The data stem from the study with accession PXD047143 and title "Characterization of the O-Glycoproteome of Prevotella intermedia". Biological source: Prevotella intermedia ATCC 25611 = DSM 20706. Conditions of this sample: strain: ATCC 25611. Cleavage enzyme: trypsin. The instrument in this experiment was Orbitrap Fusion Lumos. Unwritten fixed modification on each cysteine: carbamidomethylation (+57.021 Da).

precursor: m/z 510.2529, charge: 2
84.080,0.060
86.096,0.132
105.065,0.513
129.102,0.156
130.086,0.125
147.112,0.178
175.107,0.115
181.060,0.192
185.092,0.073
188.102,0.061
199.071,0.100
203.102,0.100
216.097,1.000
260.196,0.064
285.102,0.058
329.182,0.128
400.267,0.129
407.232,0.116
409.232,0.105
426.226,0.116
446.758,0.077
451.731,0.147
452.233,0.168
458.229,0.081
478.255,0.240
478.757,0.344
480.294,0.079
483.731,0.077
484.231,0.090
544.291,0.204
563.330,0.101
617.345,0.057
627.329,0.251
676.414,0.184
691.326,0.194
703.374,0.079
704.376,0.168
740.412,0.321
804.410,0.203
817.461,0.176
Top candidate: SQIM(+15.99)HM(+15.99)LK 0.99
Calculated monoisotopic mass: 1018.4940 Da
Precursor mass error: -2.7 ppm
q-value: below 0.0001
Taxon: Prevotella intermedia
Measured neutral mass: 1018.491 Da
Order taken from the database: S1-Q2
What each peak is:
84.080	immonium K-NH3
86.096	immonium L/I
129.102	y1-H2O
130.086	y1-NH3
147.112	y1
188.102	a2
199.071	b2-NH3
216.097	b2
260.196	y2
329.182	b3
407.232	y3
458.229	y7-NH3²⁺
478.255	prec-CH4SO²⁺
480.294	y4-CH4SO
544.291	y4
627.329	y5-CH4SO
691.326	y5
740.412	y6-CH4SO
804.410	y6